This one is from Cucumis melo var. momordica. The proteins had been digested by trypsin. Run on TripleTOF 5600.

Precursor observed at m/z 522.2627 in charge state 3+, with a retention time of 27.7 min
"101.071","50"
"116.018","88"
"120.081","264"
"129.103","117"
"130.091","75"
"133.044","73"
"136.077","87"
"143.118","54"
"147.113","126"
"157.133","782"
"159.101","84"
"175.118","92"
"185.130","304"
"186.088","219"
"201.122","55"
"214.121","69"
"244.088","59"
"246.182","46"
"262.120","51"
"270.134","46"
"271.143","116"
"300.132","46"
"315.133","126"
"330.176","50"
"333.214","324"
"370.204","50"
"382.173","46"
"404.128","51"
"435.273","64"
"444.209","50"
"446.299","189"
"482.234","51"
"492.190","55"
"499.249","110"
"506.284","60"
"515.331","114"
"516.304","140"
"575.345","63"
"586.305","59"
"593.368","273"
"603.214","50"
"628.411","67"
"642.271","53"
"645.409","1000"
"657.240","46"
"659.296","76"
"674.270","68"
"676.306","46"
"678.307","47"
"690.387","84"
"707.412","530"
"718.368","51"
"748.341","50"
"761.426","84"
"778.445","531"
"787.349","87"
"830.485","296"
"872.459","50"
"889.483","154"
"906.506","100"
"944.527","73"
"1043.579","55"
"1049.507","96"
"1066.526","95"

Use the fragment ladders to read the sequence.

With a charge of 3+, the precursor at m/z 522.2627 amounts to 1563.766 Da as a neutral molecule.

Reading the y ions from the C-terminus, with water plus a proton (19.018) as the start:
y1 147.113: +128.095 = K
y2 246.182: +99.069 = V
y3 333.214: +87.032 = S
y4 446.299: +113.085 = L/I
y5 593.368: +147.069 = F
y6 707.412: +114.044 = N
y7 778.445: +71.033 = A
y8 906.506: +128.061 = Q
y9 1066.526: +160.020 = C(+57.02)
End of the y ladder to MH+: 498.25 = an unassigned stretch

From a start of one proton (1.007), the b ions read from the N-terminal end:
b2 185.130: +184.123 = a gap consistent with A + L/I
b4 370.204: +185.074 = a gap consistent with A + N, or G + Q
b5 499.249: +129.045 = E
b7 787.349: +288.100 = a gap consistent with C(+57.02) + Q

Combined: [gap 184.123][gap 185.074]EC[+57.0215]QANFLSVK. These steps give only the mass of each gap. I and L are not distinguished.

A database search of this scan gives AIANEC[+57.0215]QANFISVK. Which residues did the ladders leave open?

184.123: AI, 184.121 by calculation
185.074: AN, 185.080 by calculation
Whole peptide: calculated 1563.772 Da, measured 1563.766.

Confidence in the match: 0.99
Assigned peaks:
- 101.071: Imm-Q
- 120.081: Imm-F
- 129.103: y1-H2O
- 133.044: Imm-C(cam)
- 147.113: y1
- 157.133: a2
- 185.130: b2
- 186.088: AN internal
- 201.122: IS internal
- 246.182: y2
- 262.120: NF internal
- 315.133: ANE internal
- 333.214: y3
- 370.204: b4
- 446.299: y4
- 499.249: b5
- 593.368: y5
- 690.387: y6-NH3
- 707.412: y6
- 761.426: y7-NH3
- 778.445: y7
- 787.349: b7
- 889.483: y8-NH3
- 906.506: y8
- 1049.507: y9-NH3
- 1066.526: y9